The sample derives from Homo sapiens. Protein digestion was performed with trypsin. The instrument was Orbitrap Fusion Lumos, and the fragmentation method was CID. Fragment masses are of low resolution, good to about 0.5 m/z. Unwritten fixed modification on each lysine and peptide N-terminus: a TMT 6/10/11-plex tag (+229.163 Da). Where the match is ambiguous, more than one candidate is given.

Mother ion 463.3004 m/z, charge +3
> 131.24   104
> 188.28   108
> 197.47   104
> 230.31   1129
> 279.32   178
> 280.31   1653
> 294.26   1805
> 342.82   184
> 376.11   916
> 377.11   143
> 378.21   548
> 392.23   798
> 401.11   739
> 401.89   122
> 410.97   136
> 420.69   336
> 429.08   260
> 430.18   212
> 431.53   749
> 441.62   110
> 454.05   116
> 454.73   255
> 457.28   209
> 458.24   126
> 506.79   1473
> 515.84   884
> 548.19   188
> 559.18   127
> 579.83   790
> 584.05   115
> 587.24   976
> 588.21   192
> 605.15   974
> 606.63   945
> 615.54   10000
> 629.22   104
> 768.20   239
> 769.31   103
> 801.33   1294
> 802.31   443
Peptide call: KPVGGDK, 95%
Chemical formula: C54[13C]12H113N12[15N]3O16
Monoisotopic mass: 1386.8803 Da
Mass error: -0.7 ppm
Matched intensity: 32%
Cleavages seen: 4 of 6
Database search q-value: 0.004
Taxon: Homo sapiens
Observed mass: 1386.879 Da
Cleavage: one end was not made by the enzyme
Interpreted peaks:
> 131.24   104 "?"
> 188.28   108 "?"
> 197.47   104 "?"
> 230.31   1129 "?"
> 279.32   178 "?"
> 280.31   1653 "?"
> 294.26   1805 "b1 2+ or y4-H2O 2+"
> 342.82   184 "?"
> 376.11   916 "y1"
> 377.11   143 "y1 isotope"
> 378.21   548 "?"
> 392.23   798 "?"
> 401.11   739 "y6 2+"
> 401.89   122 "?"
> 410.97   136 "?"
> 420.69   336 "b4 2+"
> 429.08   260 "?"
> 430.18   212 "?"
> 431.53   749 "?"
> 441.62   110 "?"
> 454.05   116 "?"
> 454.73   255 "?"
> 457.28   209 "parent-H2O 3+"
> 458.24   126 "?"
> 506.79   1473 "b6 2+"
> 515.84   884 "?"
> 548.19   188 "?"
> 559.18   127 "?"
> 579.83   790 "?"
> 584.05   115 "?"
> 587.24   976 "b1"
> 588.21   192 "b1 isotope"
> 605.15   974 "y4"
> 606.63   945 "?"
> 615.54   10000 "?"
> 629.22   104 "?"
> 768.20   239 "?"
> 769.31   103 "?"
> 801.33   1294 "y6"
> 802.31   443 "y6 isotope"